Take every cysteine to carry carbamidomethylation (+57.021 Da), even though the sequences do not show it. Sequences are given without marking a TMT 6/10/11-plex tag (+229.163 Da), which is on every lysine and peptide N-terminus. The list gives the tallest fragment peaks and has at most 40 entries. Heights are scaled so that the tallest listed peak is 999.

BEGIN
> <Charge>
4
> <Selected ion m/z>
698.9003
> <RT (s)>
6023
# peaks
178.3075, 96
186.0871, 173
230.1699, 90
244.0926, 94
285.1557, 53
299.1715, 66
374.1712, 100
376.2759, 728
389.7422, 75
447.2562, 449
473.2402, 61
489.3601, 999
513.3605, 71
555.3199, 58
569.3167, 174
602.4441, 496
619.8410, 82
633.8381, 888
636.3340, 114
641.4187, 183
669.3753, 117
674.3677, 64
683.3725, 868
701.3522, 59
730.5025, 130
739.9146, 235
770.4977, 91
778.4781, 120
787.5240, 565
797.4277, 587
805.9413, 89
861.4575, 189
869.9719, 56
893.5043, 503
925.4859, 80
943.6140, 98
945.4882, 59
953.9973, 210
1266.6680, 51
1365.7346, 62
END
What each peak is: 186.0871: internal-QG; 230.1699: whole tag; 244.0926: internal-DQ; 285.1557: internal-QGV; 299.1715: internal-GQL; 374.1712: internal-PFE; 376.2759: y1; 389.7422: b5^2+; 447.2562: b6^2+; 473.2402: internal-PFEV; 489.3601: y2; 513.3605: b3; 569.3167: b8^2+; 602.4441: y3; 633.8381: b9^2+; 641.4187: b4; 674.3677: b10-H2O^2+; 683.3725: b10^2+; 701.3522: internal-PFEVLD; 730.5025: y4; 739.9146: b11^2+; 770.4977: y5-NH3; 778.4781: b5; 787.5240: y5; 797.4277: b12^2+; 861.4575: b13^2+; 893.5043: b6; 925.4859: b14^2+; 943.6140: y7; 945.4882: b15-NH3^2+; 953.9973: b15^2+; 1266.6680: b9; 1365.7346: b10
Best hit: GILQHDPFEVLDQQGVGQLIK - 0.99
PTMs: only the fixed ones
Molecular formula: C121[13C]8H208N30[15N]2O36
Theoretical neutral mass: 2791.5638 Da
Error: +3.0 ppm
Intensity explained: 93%
Backbone bonds with an ion: 17 of 20
Neutral mass: 2791.572 Da
Order taken from the database: G1-L3, P7-F8

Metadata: Source organism: Arabidopsis thaliana. The digestion used trypsin. MS2 spectra: HCD, acquired on Orbitrap Fusion Lumos.